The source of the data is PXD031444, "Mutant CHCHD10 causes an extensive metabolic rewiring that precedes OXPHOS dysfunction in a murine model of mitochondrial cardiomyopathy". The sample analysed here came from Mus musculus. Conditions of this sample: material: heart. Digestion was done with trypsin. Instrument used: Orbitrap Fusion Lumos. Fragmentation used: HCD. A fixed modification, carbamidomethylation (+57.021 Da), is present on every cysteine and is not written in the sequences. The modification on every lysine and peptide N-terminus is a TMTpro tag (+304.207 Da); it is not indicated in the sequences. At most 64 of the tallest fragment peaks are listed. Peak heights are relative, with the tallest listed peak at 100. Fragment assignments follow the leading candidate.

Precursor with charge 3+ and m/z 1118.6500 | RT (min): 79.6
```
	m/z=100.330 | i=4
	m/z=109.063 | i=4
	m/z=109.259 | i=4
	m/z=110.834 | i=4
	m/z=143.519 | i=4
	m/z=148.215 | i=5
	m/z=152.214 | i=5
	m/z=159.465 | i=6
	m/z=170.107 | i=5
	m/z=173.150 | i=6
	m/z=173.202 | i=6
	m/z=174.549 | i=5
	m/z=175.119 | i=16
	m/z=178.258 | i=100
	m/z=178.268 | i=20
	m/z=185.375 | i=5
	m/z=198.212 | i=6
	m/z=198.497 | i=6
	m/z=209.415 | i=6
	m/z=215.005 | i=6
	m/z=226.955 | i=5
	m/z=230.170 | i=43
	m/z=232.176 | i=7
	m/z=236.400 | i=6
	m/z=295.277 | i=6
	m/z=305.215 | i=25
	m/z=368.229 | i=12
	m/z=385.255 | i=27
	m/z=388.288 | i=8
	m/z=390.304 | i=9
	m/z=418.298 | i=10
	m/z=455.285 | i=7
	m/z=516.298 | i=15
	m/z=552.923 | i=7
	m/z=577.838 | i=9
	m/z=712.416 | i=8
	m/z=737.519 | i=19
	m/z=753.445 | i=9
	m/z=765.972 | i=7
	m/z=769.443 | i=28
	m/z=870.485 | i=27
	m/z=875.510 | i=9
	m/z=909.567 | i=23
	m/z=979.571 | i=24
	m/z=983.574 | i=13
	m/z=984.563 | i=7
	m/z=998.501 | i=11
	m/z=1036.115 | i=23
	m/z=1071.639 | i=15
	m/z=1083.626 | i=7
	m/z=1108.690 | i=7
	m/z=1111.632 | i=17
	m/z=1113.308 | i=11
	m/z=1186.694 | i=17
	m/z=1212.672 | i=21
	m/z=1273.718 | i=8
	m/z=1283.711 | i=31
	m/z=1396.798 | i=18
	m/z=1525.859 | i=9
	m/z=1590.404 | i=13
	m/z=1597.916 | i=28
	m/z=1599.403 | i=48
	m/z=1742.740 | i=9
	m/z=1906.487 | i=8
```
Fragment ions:
175.119,y(1)+
385.255,y(3)+
516.298,y(4)+
712.416,y(6)+
769.443,y(7)+
870.485,y(8)+
983.574,y(9)+
1111.632,y(10)+
1212.672,y(11)+
1396.798,y(13)+
737.519,b(1)+
909.567,b(3)+
455.285,b(3)++
1083.626,b(5)+
577.838,b(6)++
1283.711,b(7)+
1525.859,b(9)+
979.571,b(10)++
1036.115,b(11)++
1071.639,b(12)++
1590.404,b(22)++
368.229,y(3)-NH3+
305.215,cleaved tag
Match: KGDSSAEELKLATQLTGPVMPIR (99%)
Modifications: only the fixed ones
Mass error: +2.1 ppm
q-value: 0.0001
Observed mass: 3352.928 Da